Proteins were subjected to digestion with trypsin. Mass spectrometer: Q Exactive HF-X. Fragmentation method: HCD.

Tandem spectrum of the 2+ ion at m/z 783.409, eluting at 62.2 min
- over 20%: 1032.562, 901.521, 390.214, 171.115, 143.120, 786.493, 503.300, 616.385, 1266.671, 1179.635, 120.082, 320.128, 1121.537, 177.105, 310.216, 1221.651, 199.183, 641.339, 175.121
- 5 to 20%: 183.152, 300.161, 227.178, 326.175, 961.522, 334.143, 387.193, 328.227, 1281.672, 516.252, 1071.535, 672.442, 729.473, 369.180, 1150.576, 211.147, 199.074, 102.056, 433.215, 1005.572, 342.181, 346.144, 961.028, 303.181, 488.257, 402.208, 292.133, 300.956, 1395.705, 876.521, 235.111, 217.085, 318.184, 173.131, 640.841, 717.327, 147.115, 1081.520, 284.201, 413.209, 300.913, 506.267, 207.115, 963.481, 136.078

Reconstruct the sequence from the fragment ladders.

A precursor at m/z 783.409 with charge 2+ means a neutral mass of 1564.803 Da.

We read the y series from the C-terminus, starting from water plus a proton (19.018):
y1 175.121: +156.103 = R
y2 303.181: +128.060 = Q
y3 390.214: +87.033 = S
y4 503.300: +113.086 = L/I
y5 616.385: +113.085 = L/I
y6 729.473: +113.088 = L/I
y7 786.493: +57.020 = G
y8 901.521: +115.028 = tentatively D
y9 1032.562: +131.041 = M
y10 1179.635: +147.073 = F
y11 1266.671: +87.036 = S
y12 1395.705: +129.034 = E
The whole peptide (MH+) lies 170.11 above the last y ion, matching possibly A + V, or G + L/I (order not shown)

b series, reading in from the N-terminus, initial value a proton (1.007):
b2 171.115: +170.108 = possibly A + V, or G + L/I (order not shown)
b3 300.161: +129.046 = E
b4 387.193: +87.032 = S

Result: {170.108}ESFM{115.028}GLLLSQR, incomplete where a mass is shown. L is written for L/I.

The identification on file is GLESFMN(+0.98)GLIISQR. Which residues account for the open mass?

170.108 Da is GL, whose residues add up to 170.106.
115.028 Da is N(+0.98), whose residues add up to 115.027.
Calculated mass 1564.792 Da; observed 1564.803 Da.

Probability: 0.99
Matched peaks: 1032.562 y9; 901.521 y8; 390.214 y3; 171.115 b2; 143.120 a2; 786.493 y7; 503.300 y4; 616.385 y5; 1266.671 y11; 1179.635 y10; 120.082 imm F; 199.183 internal LI-CO; 175.121 y1; 300.161 b3; 227.178 internal LI; 387.193 b4; 516.252 b5-H2O; 729.473 y6; 369.180 b4-H2O; 199.074 internal ES-H2O; 102.056 imm E; 303.181 y2; 1395.705 y12; 235.111 internal SF; 217.085 internal ES; 284.201 internal GLI; 207.115 internal SF-CO